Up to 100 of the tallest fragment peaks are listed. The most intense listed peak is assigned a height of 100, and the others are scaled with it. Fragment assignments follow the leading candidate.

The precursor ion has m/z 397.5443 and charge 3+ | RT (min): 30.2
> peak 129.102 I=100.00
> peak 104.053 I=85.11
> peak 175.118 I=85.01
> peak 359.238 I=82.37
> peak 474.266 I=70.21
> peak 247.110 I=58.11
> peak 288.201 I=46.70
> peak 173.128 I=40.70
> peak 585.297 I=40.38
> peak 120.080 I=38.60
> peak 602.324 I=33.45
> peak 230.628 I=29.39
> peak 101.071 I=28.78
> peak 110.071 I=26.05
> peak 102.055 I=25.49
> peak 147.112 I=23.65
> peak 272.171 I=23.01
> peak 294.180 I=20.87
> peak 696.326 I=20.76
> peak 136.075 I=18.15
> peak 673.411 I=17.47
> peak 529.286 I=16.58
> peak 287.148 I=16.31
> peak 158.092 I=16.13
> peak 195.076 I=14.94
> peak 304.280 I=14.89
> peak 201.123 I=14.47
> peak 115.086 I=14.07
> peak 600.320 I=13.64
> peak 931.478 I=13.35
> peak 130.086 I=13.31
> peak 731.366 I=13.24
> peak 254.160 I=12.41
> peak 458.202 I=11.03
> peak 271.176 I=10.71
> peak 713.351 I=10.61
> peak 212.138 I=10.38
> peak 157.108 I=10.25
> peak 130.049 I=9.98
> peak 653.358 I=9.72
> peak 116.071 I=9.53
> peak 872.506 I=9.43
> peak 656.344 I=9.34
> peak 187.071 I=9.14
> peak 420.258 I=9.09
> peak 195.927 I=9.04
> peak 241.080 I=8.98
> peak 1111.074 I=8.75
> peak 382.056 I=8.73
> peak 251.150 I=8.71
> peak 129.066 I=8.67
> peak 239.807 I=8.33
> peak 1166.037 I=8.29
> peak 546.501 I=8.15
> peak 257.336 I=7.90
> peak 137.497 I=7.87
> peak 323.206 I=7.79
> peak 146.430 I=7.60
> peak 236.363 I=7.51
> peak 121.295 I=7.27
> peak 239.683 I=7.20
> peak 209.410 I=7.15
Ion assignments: 175.118 is y1 +R | 288.201 is y2 +L | 359.238 is y3 +A | 474.266 is y4 +D | 602.324 is y5 +Q | 731.366 is y6 +E | 931.478 is y8 +SL | 157.108 is y1-18 | 158.092 is y1-17 | 271.176 is y2-17 | 585.297 is y5-17 | 713.351 is y6-18 | 101.071 is Imm-Q | 102.055 is Imm-E | 104.053 is Imm-M
Best hit: MKSLEQDALR, 98%
Elemental formula: C49H87N15O17S
Calculated mass: 1189.6125 Da
Cleavages seen: 7 of 9
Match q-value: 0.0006
Protein's organism: Homo sapiens
Neutral mass: 1189.611 Da
Stretches of unproven order: M1-K2, S3-L4

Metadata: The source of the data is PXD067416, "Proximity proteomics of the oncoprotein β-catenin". The sample was obtained from Homo sapiens. Conditions of this sample: strain: HEK293T; material: cells, streptavidin pull-down of biotinylated proteins; treatment: biotin; dose: 500 µM biotin; time: 0.5 h biotin labelling; medium: DMEM with 10% fetal bovine serum. Digest: trypsin. Acquisition details: instrument LTQ Orbitrap Velos, fragmentation HCD.